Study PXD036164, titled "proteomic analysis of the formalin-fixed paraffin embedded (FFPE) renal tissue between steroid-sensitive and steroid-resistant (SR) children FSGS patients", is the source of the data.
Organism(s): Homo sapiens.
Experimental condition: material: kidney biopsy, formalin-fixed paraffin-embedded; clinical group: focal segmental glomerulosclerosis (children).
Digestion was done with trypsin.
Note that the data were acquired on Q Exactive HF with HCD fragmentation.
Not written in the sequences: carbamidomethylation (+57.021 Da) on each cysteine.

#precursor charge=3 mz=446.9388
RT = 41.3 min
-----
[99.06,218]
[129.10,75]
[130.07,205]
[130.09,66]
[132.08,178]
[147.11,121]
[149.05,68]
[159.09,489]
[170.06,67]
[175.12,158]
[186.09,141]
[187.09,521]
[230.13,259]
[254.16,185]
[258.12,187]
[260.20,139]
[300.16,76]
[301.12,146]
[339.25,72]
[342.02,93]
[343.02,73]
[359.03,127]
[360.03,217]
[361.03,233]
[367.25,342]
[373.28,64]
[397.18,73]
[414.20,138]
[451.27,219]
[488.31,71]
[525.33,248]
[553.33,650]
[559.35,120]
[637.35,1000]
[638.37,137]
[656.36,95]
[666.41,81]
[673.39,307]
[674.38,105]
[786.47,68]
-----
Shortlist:
- RPIWINADILK - 99%
Modifications: none; Formula: C63H103N17O15; Protein match: Protein FAM151A (FAM151A, Q8WW52); Location: 168-178; Precursor neutral mass: 1337.795 Da
Assigned peaks: 553.33 is b4, 159.09 is imm W, 367.25 is b3, 673.39 is y6, 525.33 is a4, 254.16 is b2, 175.12 is b3-H2O²⁺, 301.12 is int. NAD, 260.20 is y2, 414.20 is int. INAD, 147.11 is y1, 559.35 is y5, 656.36 is y6-NH3, 666.41 is b5, 129.10 is y1-H2O, 339.25 is a3, 488.31 is y4, 786.47 is y7, 130.09 is y1-NH3, 373.28 is y3